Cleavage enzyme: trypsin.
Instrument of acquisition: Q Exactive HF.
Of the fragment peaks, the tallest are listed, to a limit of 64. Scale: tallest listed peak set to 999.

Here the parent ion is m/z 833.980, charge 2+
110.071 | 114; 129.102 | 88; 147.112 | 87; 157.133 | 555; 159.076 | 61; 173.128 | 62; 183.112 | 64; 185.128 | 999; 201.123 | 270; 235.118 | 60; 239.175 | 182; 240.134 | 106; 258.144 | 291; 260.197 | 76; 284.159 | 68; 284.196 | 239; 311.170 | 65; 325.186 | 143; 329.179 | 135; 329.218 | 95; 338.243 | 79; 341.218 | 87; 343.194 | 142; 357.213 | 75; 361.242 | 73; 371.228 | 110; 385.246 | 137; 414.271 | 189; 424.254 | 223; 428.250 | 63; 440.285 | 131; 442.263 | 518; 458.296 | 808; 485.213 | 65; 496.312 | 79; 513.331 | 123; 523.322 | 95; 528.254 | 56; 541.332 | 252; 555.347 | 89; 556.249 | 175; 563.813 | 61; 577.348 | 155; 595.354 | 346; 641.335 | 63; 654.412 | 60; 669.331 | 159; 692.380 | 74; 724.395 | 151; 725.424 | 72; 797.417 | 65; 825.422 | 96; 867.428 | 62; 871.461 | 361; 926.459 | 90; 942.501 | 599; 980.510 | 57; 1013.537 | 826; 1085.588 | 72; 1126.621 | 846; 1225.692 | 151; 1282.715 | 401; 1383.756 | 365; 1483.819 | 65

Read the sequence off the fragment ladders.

With m/z 833.980 and charge 2+, the precursor has a neutral mass of 1665.945 Da.

Reading from the C-terminal end, the y series starts at water plus a proton (19.018):
y1 147.112: +128.094 = K
y2 260.197: +113.085 = L/I
y3 361.242: +101.045 = T
y4 458.296: +97.054 = P
y5 595.354: +137.058 = H
y6 724.395: +129.041 = E
y7 871.461: +147.066 = F
y8 942.501: +71.040 = A
y9 1013.537: +71.036 = A
y10 1126.621: +113.084 = L/I
y11 1225.692: +99.071 = V
y12 1282.715: +57.023 = G
y13 1383.756: +101.041 = T
From: last y ion; to: whole peptide (MH+); difference: 283.20 = an open gap

Start at 1.007 (a proton) and follow the b series from the N-terminus:
b2 185.128: +184.121 = a gap consistent with A + L/I
b3 284.196: +99.068 = V
b4 385.246: +101.050 = T
b5 442.263: +57.017 = G
b6 541.332: +99.069 = V
b7 654.412: +113.080 = L/I

Partial sequence: [184.121 Da]VTGVLAAFEHPTLK. L stands for leucine or isoleucine, which have the same mass.

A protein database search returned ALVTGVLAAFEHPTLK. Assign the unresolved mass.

184.121 = AL (calculated 184.121)
Whole peptide: calculated 1665.945 Da, measured 1665.945.

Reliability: 0.99
Explained peaks: 110.071 Imm-H, 129.102 y1-H2O, 147.112 y1, 157.133 a2, 159.076 int TG, 173.128 int VT-CO, 183.112 int VT-H2O, 185.128 b2, 201.123 int VT, 235.118 int HP, 240.134 int VTG-H2O, 258.144 int VTG, 260.197 y2, 284.196 b3, 341.218 int GVLA, 357.213 int VTGV, 361.242 y3, 371.228 int LVTG, 385.246 b4, 414.271 a5, 424.254 b5-H2O, 440.285 y4-H2O, 442.263 b5, 458.296 y4, 485.213 int AFEH, 523.322 b6-H2O, 541.332 b6, 563.813 y10++, 577.348 y5-H2O, 595.354 y5, 654.412 b7, 692.380 y13++, 724.395 y6, 871.461 y7, 942.501 y8, 1013.537 y9, 1126.621 y10, 1225.692 y11, 1282.715 y12, 1383.756 y13